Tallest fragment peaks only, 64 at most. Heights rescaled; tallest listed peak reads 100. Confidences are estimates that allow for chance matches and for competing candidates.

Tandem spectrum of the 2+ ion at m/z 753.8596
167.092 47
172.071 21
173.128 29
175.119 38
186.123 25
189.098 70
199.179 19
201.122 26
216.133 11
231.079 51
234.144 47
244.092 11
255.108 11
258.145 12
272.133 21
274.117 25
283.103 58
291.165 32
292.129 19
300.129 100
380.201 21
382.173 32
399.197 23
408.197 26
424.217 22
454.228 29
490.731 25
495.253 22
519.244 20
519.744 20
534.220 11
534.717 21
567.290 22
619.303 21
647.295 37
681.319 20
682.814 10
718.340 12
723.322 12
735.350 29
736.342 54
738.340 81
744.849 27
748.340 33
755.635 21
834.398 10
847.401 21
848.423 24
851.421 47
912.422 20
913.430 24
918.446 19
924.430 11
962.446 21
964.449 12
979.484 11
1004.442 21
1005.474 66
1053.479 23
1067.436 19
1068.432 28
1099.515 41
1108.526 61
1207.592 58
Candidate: (+57.02)-NQVEQLGGEANYK (0.80)
Ion assignments: {"y3": 424.217, "y4": 495.253, "y6": 681.319, "y7": 738.340, "y8": 851.421, "y9": 979.484, "y10": 1108.526, "y11": 1207.592, "b1": 172.071, "b2": 300.129, "b3": 399.197, "y8-NH3": 834.398, "y9-NH3": 962.446, "b2-NH3": 283.103, "b3-NH3": 382.173, "a2": 272.133, "p-H2O++": 744.849, "internal GGE": 244.092}

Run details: The sample is from Phaeodactylum tricornutum. The study follows the in vivo localisation of fluorescently tagged iron starvation induced proteins in the diatom Phaeodactylum tricornutum under different iron sources and iron status. A global proteomic analysis compared iron-deficient cells with iron-deficient cells exposed to the siderophore-analogue gallium-desferrichrome (Ga(III)-DFCH) to identify cellular responses to siderophores. Conditions of this sample: material: cells. Proteins were subjected to digestion with trypsin. Measured on Q Exactive Plus.